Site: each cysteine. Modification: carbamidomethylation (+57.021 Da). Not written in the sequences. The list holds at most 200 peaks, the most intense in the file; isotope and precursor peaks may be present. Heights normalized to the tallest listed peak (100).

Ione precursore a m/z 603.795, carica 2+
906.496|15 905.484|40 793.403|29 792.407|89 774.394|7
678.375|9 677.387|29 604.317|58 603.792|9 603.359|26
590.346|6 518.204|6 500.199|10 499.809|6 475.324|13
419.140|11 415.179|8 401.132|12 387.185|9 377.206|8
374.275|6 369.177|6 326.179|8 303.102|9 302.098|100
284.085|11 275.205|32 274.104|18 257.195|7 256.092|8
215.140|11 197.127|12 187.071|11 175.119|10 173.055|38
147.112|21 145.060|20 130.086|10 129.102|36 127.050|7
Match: N[Deamidated]GEIDSDTVKK, firm, 98%
Modifications: deamidation on N1
Chemical formula: C49H83N13O22
Monoisotopic mass: 1205.5776 Da
Share of listed intensity explained: 69%
Bond coverage: 9 of 10
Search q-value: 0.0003
Organism: Rattus norvegicus
Neutral mass: 1205.575 Da
Assignments: 129.102 y1-H2O, 130.086 y1-NH3, 145.060 a2, 147.112 y1, 173.055 b2, 187.071 int GE, 257.195 y2-H2O, 274.104 a3, 275.205 y2, 284.085 b3-H2O, 302.098 b3, 303.102 b3 isotope, 374.275 y3, 387.185 a4, 415.179 b4, 419.140 int DSDT, 475.324 y4, 590.346 y5, 603.792 parent++, 677.387 y6, 774.394 y7-H2O, 792.407 y7, 905.484 y8

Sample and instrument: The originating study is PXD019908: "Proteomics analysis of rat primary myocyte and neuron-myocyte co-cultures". Sample species: Rattus norvegicus. Proteolytic enzyme: trypsin. MS/MS acquired on Q Exactive.